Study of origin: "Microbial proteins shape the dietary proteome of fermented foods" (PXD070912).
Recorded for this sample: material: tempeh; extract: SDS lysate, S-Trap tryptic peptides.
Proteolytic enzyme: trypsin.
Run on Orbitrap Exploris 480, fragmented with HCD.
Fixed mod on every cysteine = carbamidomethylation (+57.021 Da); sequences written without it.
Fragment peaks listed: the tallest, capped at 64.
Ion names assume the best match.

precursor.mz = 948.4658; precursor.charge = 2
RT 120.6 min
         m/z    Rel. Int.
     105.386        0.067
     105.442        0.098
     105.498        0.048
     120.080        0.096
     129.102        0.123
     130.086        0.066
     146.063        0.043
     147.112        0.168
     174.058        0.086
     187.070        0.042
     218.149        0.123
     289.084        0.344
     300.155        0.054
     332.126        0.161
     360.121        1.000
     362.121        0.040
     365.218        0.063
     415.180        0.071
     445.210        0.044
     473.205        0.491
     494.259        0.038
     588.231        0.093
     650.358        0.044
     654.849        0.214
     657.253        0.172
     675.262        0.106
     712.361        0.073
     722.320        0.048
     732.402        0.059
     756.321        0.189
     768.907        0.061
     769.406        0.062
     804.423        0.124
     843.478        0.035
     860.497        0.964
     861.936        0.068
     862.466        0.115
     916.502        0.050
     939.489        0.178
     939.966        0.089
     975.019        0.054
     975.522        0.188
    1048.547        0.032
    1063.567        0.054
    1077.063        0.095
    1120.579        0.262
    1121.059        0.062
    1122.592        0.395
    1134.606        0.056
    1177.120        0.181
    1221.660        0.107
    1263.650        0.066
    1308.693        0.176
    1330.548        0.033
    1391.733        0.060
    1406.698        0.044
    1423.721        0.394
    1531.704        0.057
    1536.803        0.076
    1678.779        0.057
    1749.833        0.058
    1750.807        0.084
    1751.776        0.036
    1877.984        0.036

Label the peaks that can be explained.
147.11 y1+, 218.15 y2+, 365.22 y3+, 494.26 y4+, 650.36 y5+, 860.50 y7+, 975.52 y8+, 1122.59 y9+, 1221.66 y10+, 1308.69 y11+, 654.85 y11++, 1423.72 y12+, 712.36 y12++, 1536.80 y13+, 768.91 y13++, 804.42 y14++, 861.94 y15++, 174.06 b1+, 289.08 b2+, 360.12 b3+, 473.21 b4+, 588.23 b5+, 675.26 b6+, 1531.70 b13+, 1678.78 b14+, 129.10 y1-H2O+, 130.09 y1-NH3+, 843.48 y7-NH3+, 1406.70 y12-NH3+, 657.25 b6-H2O+, 756.32 b7-H2O+, 146.06 a1+, 332.13 a3+, 445.21 a4+, 187.07 DA internal, 300.16 DAI internal, 415.18 DAID internal, 120.08 immonium F, 769.41 y13++ 13C

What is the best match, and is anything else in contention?
(ac)-MDAIDSVFDPLREFAK
Probability: 99%

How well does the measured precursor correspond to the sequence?
Referenced to the computed m/z of 948.4640, the error is +1.9 ppm.

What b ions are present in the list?
b1, b2, b3, b4, b5, b6, b13 and b14.

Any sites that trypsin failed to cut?
1, namely after R12.

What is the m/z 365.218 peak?
The annotation at m/z 365.218 is y3+, which stands for the last 3 residues (FAK), charge 1+.